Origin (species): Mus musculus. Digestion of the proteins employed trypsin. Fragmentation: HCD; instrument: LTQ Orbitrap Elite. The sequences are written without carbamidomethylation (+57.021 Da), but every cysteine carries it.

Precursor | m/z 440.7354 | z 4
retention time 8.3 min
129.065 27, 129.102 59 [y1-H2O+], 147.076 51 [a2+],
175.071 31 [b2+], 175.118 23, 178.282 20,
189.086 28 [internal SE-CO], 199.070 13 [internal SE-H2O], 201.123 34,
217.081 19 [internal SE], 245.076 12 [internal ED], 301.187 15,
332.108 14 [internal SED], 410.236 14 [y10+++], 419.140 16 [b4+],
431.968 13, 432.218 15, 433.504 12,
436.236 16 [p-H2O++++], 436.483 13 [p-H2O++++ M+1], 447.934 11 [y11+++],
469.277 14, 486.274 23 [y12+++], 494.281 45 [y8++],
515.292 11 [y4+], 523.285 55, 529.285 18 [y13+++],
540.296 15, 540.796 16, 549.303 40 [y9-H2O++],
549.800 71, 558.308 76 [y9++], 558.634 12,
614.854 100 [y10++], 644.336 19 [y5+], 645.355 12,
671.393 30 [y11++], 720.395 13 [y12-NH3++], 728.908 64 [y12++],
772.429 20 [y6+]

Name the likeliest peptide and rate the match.
SSEDIIQSKKEDRPK, 99%

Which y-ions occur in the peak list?
y4, y5, y6, y8, y9, y10, y11, y12 and y13.

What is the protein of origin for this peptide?
Thioredoxin domain-containing protein 2 (Txndc2, Q6P902), residues 161 to 175.